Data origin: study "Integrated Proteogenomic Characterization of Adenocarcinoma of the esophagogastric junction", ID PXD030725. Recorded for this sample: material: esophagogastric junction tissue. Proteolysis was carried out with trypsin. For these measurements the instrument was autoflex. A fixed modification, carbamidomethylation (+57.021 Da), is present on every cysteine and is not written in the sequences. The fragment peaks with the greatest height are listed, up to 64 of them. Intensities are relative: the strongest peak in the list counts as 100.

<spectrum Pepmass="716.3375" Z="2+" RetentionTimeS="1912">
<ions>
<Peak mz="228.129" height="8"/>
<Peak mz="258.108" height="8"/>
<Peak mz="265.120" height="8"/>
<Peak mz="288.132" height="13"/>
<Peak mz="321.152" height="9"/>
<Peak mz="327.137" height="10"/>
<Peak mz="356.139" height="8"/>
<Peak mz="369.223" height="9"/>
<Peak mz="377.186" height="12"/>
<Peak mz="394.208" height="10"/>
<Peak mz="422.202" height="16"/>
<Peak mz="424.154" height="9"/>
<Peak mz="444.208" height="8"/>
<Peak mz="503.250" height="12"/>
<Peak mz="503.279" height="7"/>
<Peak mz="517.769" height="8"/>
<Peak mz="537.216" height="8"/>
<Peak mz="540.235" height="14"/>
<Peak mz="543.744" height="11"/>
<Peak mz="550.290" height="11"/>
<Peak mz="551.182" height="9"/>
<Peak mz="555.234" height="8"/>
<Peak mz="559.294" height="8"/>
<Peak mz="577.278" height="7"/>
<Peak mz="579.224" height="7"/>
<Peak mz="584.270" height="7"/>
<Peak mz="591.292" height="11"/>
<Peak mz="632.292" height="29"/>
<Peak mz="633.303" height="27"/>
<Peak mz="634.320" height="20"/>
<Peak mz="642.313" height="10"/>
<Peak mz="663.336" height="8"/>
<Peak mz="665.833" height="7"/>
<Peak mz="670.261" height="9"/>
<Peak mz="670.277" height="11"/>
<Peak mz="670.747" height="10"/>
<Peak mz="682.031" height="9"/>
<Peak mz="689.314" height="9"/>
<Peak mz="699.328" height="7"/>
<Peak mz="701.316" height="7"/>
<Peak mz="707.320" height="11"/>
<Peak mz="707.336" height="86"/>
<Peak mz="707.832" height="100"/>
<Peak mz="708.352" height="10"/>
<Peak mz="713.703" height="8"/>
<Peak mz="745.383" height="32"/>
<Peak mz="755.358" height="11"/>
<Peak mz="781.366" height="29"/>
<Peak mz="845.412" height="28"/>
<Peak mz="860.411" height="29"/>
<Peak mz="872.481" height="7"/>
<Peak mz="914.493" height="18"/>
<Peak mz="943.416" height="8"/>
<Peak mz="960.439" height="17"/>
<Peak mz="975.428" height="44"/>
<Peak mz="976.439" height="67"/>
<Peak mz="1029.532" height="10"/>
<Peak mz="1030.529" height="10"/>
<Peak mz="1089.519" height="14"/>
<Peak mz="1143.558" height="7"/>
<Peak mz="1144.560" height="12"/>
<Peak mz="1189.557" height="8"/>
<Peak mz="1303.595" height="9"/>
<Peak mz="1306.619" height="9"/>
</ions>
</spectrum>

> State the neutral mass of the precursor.
The expression (m/z − 1.00728) × 2 evaluates to 1430.660 Da.

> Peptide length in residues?
Number of residues: 13.

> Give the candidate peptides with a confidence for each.
QGGTLDDLEEQAR
Posterior probability: 99%

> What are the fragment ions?
ion	m/z
y4	503.25
b6-NH3	555.23
y5	632.29
b7-NH3	670.26
parent-H2O(2+)	707.34
parent-H2O(2+) M+1	707.83
y6	745.38
y7	860.41
y8	975.43
y10	1189.56
y12	1303.60

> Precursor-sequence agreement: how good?
Using the theoretical m/z of 716.3392, one obtains an error of -2.3 ppm.

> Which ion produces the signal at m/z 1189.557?
At m/z 1189.557 the ion is y10, which denotes the last 10 residues (TLDDLEEQAR), charge 1+.

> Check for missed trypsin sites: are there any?
No missed cleavages.